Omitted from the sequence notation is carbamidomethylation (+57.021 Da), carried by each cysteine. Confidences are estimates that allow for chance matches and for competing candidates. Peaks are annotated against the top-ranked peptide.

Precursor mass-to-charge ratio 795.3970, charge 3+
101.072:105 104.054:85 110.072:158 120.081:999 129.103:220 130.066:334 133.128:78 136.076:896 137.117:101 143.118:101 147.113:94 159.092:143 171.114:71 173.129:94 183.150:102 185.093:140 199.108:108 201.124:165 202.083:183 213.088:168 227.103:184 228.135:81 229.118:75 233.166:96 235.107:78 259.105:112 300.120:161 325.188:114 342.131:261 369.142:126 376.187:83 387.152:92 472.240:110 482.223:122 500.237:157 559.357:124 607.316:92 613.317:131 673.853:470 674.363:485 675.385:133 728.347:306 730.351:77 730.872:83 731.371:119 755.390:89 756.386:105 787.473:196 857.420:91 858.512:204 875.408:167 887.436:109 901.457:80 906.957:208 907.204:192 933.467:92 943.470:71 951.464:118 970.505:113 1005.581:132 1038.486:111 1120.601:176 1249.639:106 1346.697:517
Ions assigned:
147.113: y1
559.357: y5
787.473: y7
858.512: y8
1005.581: y9
1120.601: y10
1249.639: y11
1346.697: y12
673.853: y12 2+
755.390: y13 2+
213.088: b2
300.120: b3
387.152: b4
500.237: b5
613.317: b6
728.347: b7
875.408: b8
1038.486: b9
129.103: y1-H2O
369.142: b4-H2O
482.223: b5-H2O
185.093: a2
472.240: a5
173.129: SI-CO internal
199.108: PE-CO internal
201.124: SI internal
227.103: PE internal
228.135: LN internal
229.118: ID internal
342.131: PED internal
376.187: IDF internal
120.081: imm(F)
136.076: imm(Y)
Top candidate: PDSSIIDFYPEDFAIDLNGKK, confident, 99%
Mods: none; Precursor mass error: +4.5 ppm; Bond coverage: 15 of 20; Order not shown by the fragments: P1-D2, I15-D16, L17-K20

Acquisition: Species: Homo sapiens. Recorded for this sample: extract: whole proteome; method: triplex SILAC (light/medium/heavy), basic reversed-phase fractionation, Q Exactive; silac mix: light DMSO, medium lenalidomide 1 uM, heavy lenalidomide 10 uM; fraction: 12. Peptides were fragmented with HCD.